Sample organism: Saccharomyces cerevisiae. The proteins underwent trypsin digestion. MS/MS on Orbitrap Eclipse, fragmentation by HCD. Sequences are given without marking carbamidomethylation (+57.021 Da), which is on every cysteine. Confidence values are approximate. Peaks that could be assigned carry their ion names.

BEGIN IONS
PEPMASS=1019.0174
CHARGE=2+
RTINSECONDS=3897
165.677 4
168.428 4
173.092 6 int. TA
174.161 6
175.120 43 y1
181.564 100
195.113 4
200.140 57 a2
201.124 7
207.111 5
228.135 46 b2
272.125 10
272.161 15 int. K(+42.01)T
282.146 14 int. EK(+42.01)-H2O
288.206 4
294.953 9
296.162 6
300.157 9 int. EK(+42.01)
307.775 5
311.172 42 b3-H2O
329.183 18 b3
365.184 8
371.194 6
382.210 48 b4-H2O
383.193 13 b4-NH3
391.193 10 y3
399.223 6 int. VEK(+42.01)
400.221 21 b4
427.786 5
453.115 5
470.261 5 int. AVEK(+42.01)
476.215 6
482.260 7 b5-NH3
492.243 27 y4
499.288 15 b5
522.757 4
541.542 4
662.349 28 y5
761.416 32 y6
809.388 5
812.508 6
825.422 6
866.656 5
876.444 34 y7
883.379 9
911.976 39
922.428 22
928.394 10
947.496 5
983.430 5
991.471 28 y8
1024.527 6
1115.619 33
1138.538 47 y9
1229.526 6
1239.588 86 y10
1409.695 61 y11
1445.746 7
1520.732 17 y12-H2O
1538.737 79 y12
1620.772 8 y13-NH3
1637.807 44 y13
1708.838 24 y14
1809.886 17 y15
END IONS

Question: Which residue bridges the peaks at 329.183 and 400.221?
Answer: The peaks are 71.038 apart, matching alanine (A) with residue mass 71.037.

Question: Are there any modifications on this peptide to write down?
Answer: Yes, this peptide has acetylation on K7 and acetylation on K13.

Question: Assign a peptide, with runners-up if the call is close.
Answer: NITAVEK(+42.01)TFDDVK(+42.01)TTDR
Match confidence: probable